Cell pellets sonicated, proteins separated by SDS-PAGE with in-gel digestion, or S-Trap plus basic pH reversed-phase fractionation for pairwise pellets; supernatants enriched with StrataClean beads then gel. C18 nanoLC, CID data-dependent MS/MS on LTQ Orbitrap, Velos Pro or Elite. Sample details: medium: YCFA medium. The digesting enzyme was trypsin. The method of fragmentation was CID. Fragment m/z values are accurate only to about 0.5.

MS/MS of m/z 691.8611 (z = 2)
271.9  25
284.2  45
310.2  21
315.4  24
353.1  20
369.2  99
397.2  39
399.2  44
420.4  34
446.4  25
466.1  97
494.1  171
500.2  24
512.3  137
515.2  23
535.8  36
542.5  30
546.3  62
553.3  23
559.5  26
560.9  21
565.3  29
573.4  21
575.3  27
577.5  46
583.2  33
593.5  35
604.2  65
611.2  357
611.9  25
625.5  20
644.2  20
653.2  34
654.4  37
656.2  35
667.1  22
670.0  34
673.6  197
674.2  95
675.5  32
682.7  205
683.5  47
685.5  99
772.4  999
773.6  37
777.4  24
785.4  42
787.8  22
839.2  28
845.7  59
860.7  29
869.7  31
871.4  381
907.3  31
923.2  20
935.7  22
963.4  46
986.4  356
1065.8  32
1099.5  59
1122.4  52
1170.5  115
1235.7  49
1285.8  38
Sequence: PDALDVPAALGSEK (prob. 99%)
Modifications: none | Elemental formula: C60H99N15O22 | Error: -0.9 ppm | Share of listed intensity explained: 62% | Cleavages seen: 7 of 13 | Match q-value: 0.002 | Species: Butyrivibrio fibrisolvens | Measured neutral mass: 1381.708 Da | Cleavage: one end was not made by the enzyme | Order taken from the database: P1-D2, P7-A8, A9-L10, G11-K14
Marked peaks:
271.9  25 ?
284.2  45 ?
310.2  21 ?
315.4  24 ?
353.1  20 ?
369.2  99 a4
397.2  39 b4
399.2  44 ?
420.4  34 ?
446.4  25 ?
466.1  97 ?
494.1  171 b5-18
500.2  24 ?
512.3  137 b5
515.2  23 y5-18
535.8  36 ?
542.5  30 ?
546.3  62 ?
553.3  23 ?
559.5  26 ?
560.9  21 ?
565.3  29 ?
573.4  21 ?
575.3  27 ?
577.5  46 ?
583.2  33 a6
593.5  35 ?
604.2  65 y6
611.2  357 b6
611.9  25 ?
625.5  20 ?
644.2  20 ?
653.2  34 ?
654.4  37 ?
656.2  35 ?
667.1  22 ?
670.0  34 ?
673.6  197 ?
674.2  95 ?
675.5  32 ?
682.7  205 precursor-18^2
683.5  47 ?
685.5  99 ?
772.4  999 y8
773.6  37 ?
777.4  24 ?
785.4  42 ?
787.8  22 ?
839.2  28 ?
845.7  59 ?
860.7  29 ?
869.7  31 ?
871.4  381 y9
907.3  31 ?
923.2  20 ?
935.7  22 ?
963.4  46 b10
986.4  356 y10
1065.8  32 ?
1099.5  59 y11
1122.4  52 ?
1170.5  115 y12
1235.7  49 ?
1285.8  38 ?